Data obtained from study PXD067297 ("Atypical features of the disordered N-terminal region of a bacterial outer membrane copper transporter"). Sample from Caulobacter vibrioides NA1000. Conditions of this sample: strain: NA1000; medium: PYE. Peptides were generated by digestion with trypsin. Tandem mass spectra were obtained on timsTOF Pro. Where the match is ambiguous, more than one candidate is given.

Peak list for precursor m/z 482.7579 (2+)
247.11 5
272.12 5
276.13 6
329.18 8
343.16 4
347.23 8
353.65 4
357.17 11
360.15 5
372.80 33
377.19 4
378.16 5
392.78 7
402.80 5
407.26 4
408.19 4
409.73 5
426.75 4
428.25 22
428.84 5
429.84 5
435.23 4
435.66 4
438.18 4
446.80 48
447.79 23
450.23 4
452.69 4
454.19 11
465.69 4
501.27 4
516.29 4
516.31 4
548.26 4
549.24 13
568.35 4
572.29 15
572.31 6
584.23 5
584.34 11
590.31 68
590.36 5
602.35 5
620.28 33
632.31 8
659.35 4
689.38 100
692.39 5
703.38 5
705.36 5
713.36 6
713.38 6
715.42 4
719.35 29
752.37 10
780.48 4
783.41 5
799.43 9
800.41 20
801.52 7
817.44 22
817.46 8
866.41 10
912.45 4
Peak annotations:
m/z 347.23: y_3 +LKS
m/z 590.31: y_6 +GEG
m/z 689.38: y_7 +V
m/z 817.44: y_8 +Q
m/z 276.13: b_2 +FQ
m/z 572.31: y_6-H2O
m/z 799.43: y_8-H2O
m/z 800.41: y_8-NH3
m/z 713.36: b_7-H2O
m/z 343.16: internal VGEG
m/z 357.17: internal GEGL
Shortlist:
- FQVGEGLKS | 0.98
Modified residues: none | Precursor error: -1.3 ppm | Backbone bonds with an ion: 4 of 8 | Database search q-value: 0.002 | Residues the ladder does not order: G4-G6, L7-S9